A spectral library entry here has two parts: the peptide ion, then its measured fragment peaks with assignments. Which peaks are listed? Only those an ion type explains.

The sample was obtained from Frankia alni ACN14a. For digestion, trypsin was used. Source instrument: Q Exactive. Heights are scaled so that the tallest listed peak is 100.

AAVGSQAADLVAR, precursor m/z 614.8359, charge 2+
86.097(14) "immonium L/I"
101.071(11) "immonium Q"
115.087(21) "a2"
129.102(9) "int. VG-CO"
143.082(40) "b2"
143.118(10) "int. AV-CO"
145.061(5) "int. GS"
157.097(11) "int. VG"
171.113(16) "int. AV"
175.119(25) "y1"
198.088(6) "int. SQ-H2O"
200.103(4) "int. QA"
216.098(10) "int. SQ"
226.119(5) "int. VGS-H2O"
228.134(9) "int. AVG"
242.150(17) "b3"
244.129(4) "int. VGS"
246.156(17) "y2"
255.109(5) "int. GSQ-H2O"
269.123(7) "int. SQA-H2O"
273.119(7) "int. GSQ"
287.135(11) "int. SQA"
299.172(7) "b4"
344.156(5) "int. GSQA"
345.225(10) "y3"
413.232(7) "y8-H2O^2"
456.747(4) "y9-H2O^2"
457.245(4) "y9-NH3^2"
458.308(32) "y4"
485.258(8) "y10-H2O^2"
573.335(21) "y5"
644.373(50) "y6"
715.410(73) "y7"
825.456(4) "y8-H2O"
826.443(12) "y8-NH3"
843.468(26) "y8"
930.500(30) "y9"
969.513(9) "y10-H2O"
970.498(8) "y10-NH3"
987.522(100) "y10"
1086.589(12) "y11"
Confidence: 0.99

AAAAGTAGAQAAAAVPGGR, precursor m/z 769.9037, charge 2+
143.081(9) "b2"
175.119(25) "y1"
214.119(22) "b3"
271.139(3) "int. AQA"
285.156(8) "b4"
342.175(5) "b5"
369.186(7) "y4-NH3"
386.215(100) "y4"
425.215(18) "b6-H2O"
443.226(4) "b6"
485.283(14) "y5"
496.249(9) "b7-H2O"
553.272(8) "b8-H2O"
556.321(12) "y6"
627.357(17) "y7"
698.396(21) "y8"
752.375(9) "b10-H2O"
760.894(13) "precursor-H2O^2"
761.385(18) "precursor-NH3^2"
897.491(22) "y10"
968.522(13) "y11"
1025.549(52) "y12"
1096.585(28) "y13"
1197.634(10) "y14"
1254.660(17) "y15"
Confidence: 0.99

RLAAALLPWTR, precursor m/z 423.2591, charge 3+
112.087(4) "immonium R-NH3"
158.092(3) "y1-NH3"
159.092(3) "immonium W"
175.119(27) "y1"
256.144(7) "int. PW-CO"
259.140(4) "y2-NH3"
276.167(8) "y2"
280.153(36) "y4^2"
284.140(12) "int. PW"
385.185(3) "int. PWT"
412.266(5) "b4"
445.221(4) "y3-NH3"
455.307(9) "a5"
462.247(24) "y3"
483.304(46) "b5"
542.275(7) "y4-NH3"
559.299(100) "y4"
568.393(39) "a6"
596.389(79) "b6"
672.387(5) "y5"
681.479(15) "a7"
709.471(10) "b7"
Confidence: 0.99

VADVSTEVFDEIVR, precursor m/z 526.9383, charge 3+
120.081(100) "immonium F"
143.118(19) "a2"
171.076(5) "int. ST-H2O"
171.113(14) "b2"
175.119(37) "y1"
187.108(17) "int. VS"
189.086(5) "int. ST"
201.124(11) "int. EV-CO"
215.102(6) "int. DV"
217.081(6) "int. DE-CO"
229.118(7) "int. EV"
235.107(8) "int. FD-CO"
245.077(7) "int. DE"
257.160(7) "y2-NH3"
263.103(13) "int. FD"
274.187(15) "y2"
286.140(24) "b3"
357.216(11) "a4"
385.208(9) "b4"
387.272(22) "y3"
389.709(5) "y6^2"
392.145(6) "int. FDE"
417.197(6) "int. VSTE"
498.302(5) "y4-H2O"
516.315(47) "y4"
555.277(5) "b6-H2O"
631.342(70) "y5"
684.318(7) "b7-H2O"
702.329(10) "b7"
778.410(78) "y6"
877.477(19) "y7"
1006.520(5) "y8"
Confidence: 0.99